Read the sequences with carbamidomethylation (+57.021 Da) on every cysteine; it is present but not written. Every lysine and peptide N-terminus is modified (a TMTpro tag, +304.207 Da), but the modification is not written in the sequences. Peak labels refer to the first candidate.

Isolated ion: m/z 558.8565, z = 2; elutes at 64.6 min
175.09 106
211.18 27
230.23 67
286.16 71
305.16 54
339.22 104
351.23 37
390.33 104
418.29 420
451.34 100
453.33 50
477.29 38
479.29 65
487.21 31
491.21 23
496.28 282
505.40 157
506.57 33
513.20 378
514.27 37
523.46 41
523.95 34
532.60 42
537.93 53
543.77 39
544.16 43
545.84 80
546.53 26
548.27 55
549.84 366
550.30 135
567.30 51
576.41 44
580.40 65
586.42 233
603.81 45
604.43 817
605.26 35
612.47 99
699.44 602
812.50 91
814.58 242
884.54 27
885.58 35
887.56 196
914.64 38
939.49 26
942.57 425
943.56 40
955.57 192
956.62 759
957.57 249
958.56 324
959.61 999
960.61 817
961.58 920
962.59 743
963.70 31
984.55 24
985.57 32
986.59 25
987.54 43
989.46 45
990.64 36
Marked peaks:
y1: 175.09
y4: 513.20
y5: 612.47
y6: 699.44
b1: 418.29
b2: 505.40
b3: 604.43
b5: 814.58
b6: 942.57
y2-NH3: 286.16
y4-NH3: 496.28
b3-H2O: 586.42
a1: 390.33
a2: 477.29
a3: 576.41
a6: 914.64
p-H2O(2+): 549.84
b2 iso1: 506.57
y4 iso1: 514.27
b3 iso1: 605.26
b6 iso1: 943.56
Peptide call: LSVPLQR, probability 99%
Modifications: only the fixed ones
Formula: C44[13C]7H90N12[15N]2O13
Calculated mass: 1115.6987 Da
Bond coverage: 5 of 6
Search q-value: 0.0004
From protein: Integral membrane protein (KY5_3601c, A0A291QAA5)
Residues: 238-244
Protein's organism: Streptomyces formicae
Residues the ladder does not order: P4-L5

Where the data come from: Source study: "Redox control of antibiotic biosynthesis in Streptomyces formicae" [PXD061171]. Sample species: Streptomyces formicae. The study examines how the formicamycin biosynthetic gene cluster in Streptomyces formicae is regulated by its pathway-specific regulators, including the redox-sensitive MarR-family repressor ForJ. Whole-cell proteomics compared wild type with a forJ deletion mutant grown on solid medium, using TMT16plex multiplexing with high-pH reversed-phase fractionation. The proteins underwent trypsin digestion. Measured on Orbitrap Eclipse (CID). Fragment m/z values are accurate only to about 0.5.